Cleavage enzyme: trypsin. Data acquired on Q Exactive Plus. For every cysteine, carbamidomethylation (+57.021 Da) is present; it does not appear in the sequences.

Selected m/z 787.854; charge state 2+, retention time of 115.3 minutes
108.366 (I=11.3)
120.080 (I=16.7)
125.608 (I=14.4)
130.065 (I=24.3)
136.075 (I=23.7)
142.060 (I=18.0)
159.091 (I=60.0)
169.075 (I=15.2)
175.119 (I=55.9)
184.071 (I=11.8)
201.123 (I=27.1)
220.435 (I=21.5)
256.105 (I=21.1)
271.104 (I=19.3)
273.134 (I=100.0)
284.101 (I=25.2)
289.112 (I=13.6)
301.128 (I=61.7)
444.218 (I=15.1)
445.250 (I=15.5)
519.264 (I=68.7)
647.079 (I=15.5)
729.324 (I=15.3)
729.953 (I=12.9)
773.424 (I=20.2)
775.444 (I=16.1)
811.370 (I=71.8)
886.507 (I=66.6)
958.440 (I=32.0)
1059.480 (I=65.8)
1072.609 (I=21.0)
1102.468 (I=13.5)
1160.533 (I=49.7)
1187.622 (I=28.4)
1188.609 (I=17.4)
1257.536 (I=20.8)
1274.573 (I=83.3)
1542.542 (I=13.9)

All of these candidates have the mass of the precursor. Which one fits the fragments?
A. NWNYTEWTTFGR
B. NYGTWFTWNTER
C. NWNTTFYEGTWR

C, which is NWNTTFYEGTWR. Matching the b and y ions to the spectrum gives 4 for A, 1 for B and 8 for C.

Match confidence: 99%
Identified fragments: 120.080 immonium F; 136.075 immonium Y; 159.091 immonium W; 175.119 y1; 273.134 a2; 284.101 b2-NH3; 301.128 b2; 519.264 y4; 811.370 y6; 958.440 y7; 1059.480 y8; 1160.533 y9; 1257.536 y10-NH3; 1274.573 y10
Further peaks fit a co-eluting peptide: SGGSVDSVLSQIAAQR (2+, m/z 787.91): 289.112 b4; 445.250 y4; 773.424 y7; 886.507 y8; 1072.609 y10